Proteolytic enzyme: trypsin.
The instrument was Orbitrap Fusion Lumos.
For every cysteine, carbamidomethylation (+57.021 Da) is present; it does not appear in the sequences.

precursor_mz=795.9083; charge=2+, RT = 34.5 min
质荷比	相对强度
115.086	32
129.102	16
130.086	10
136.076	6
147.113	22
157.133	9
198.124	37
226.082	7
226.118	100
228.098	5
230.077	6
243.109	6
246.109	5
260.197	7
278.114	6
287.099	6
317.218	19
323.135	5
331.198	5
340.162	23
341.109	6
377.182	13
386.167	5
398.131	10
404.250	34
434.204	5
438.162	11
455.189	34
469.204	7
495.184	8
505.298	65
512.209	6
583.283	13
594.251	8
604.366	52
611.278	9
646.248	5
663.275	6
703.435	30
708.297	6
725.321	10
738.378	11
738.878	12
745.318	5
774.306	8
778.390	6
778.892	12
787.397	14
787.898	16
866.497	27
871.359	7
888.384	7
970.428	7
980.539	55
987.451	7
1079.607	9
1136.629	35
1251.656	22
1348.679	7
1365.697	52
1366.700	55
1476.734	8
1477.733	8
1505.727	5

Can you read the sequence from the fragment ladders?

Given a precursor m/z of 795.9083 and a charge of 2+, the neutral mass equals 1589.802 Da.

The y ladder begins at 19.018 (water plus a proton) and is read from the C-terminus:
y1 147.113: +128.095 = K
y2 260.197: +113.084 = L/I
y3 317.218: +57.021 = G
y4 404.250: +87.032 = S
y5 505.298: +101.048 = T
y6 604.366: +99.068 = V
y7 703.435: +99.069 = V
y8 866.497: +163.062 = Y
y9 980.539: +114.042 = N
y10 1079.607: +99.068 = V
y11 1136.629: +57.022 = G
y12 1251.656: +115.027 = D
y13 1365.697: +114.041 = N
Remainder from the last y ion to MH+: 225.11 = a mass that would fit P + Q

b ions read from the N-terminal end; the starting point is a proton (1.007):
b2 226.118: +225.111 = a mass that would fit P + Q
b3 340.162: +114.044 = N
b4 455.189: +115.027 = D
b5 512.209: +57.020 = G
b6 611.278: +99.069 = V
b7 725.321: +114.043 = N
b8 888.384: +163.063 = Y
b9 987.451: +99.067 = V

Reading, N- to C-terminus: [gap 225.111]NDGVNYVVTSGLK (unresolved stretches are given as masses). Any L could be I.

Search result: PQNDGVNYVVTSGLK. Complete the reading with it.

225.111: PQ, 225.111 by calculation
Peptide mass: 1589.805 Da (calculated).

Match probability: 0.99
What each peak is:
| m/z | ion |
|---|---|
| 129.102 | y1-H2O |
| 130.086 | y1-NH3 |
| 136.076 | imm(Y) |
| 147.113 | y1 |
| 198.124 | a2 |
| 226.118 | b2 |
| 228.098 | internal-TSG-H2O |
| 230.077 | internal-ND |
| 243.109 | internal-QN |
| 246.109 | internal-TSG |
| 260.197 | y2 |
| 278.114 | internal-NY |
| 287.099 | internal-NDG |
| 317.218 | y3 |
| 323.135 | b3-NH3 |
| 340.162 | b3 |
| 377.182 | internal-VNY |
| 386.167 | internal-NDGV |
| 404.250 | y4 |
| 434.204 | internal-GVNY |
| 438.162 | b4-NH3 |
| 455.189 | b4 |
| 495.184 | b5-NH3 |
| 505.298 | y5 |
| 512.209 | b5 |
| 583.283 | a6 |
| 594.251 | b6-NH3 |
| 604.366 | y6 |
| 611.278 | b6 |
| 703.435 | y7 |
| 708.297 | b7-NH3 |
| 725.321 | b7 |
| 738.378 | y14-H2O++ |
| 738.878 | y14-H2O++ M+1 |
| 787.397 | p-NH3++ |
| 787.898 | p-NH3++ M+1 |
| 866.497 | y8 |
| 871.359 | b8-NH3 |
| 888.384 | b8 |
| 970.428 | b9-NH3 |
| 980.539 | y9 |
| 987.451 | b9 |
| 1079.607 | y10 |
| 1136.629 | y11 |
| 1251.656 | y12 |
| 1348.679 | y13-NH3 |
| 1365.697 | y13 |
| 1366.700 | y13 M+1 |
| 1476.734 | y14-NH3 |
| 1477.733 | y14-NH3 M+1 |